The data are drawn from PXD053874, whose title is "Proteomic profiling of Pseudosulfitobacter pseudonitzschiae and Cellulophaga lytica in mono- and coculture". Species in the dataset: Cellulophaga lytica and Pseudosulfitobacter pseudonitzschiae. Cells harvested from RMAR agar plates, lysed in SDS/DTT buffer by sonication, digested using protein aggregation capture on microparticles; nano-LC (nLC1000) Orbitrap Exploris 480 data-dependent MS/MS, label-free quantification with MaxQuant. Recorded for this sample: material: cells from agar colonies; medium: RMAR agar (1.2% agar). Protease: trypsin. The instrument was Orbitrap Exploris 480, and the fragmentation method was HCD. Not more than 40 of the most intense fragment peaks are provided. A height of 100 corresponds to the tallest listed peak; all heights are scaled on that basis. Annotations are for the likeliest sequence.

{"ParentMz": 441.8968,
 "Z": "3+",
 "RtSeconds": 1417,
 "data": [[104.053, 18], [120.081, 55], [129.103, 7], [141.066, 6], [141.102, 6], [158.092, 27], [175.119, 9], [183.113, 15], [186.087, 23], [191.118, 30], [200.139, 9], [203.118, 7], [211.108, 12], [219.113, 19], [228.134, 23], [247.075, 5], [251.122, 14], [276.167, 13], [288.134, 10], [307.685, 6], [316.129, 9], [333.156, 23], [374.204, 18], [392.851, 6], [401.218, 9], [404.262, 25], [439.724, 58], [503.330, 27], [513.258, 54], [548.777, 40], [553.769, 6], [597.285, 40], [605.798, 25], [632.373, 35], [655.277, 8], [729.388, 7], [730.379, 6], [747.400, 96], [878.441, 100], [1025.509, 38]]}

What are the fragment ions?
ion	m/z
imm. M	104.053
imm. F	120.081
y(1)-17	158.092
y(1)	175.119
int(NA)	186.087
int(AF-28)	191.118
a(2)	200.139
b(2)-17	211.108
int(AF)	219.113
b(2)	228.134
int(MD)	247.075
y(2)	276.167
y(5)-18^2	307.685
int(NAF)	333.156
y(6)^2	374.204
y(3)	404.262
y(7)^2	439.724
y(4)	503.330
y(8)^2	513.258
y(9)^2	548.777
y(10)-17^2	597.285
y(10)^2	605.798
y(5)	632.373
y(6)-18	729.388
y(6)-17	730.379
y(6)	747.400
y(7)	878.441
y(8)	1025.509

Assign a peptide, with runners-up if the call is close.
INAFMDEVKTR
Posterior probability: 0.99
Next best: n/a

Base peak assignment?
Assignment for m/z 878.441: y(7), i.e. the last 7 residues (MDEVKTR), charge 1+.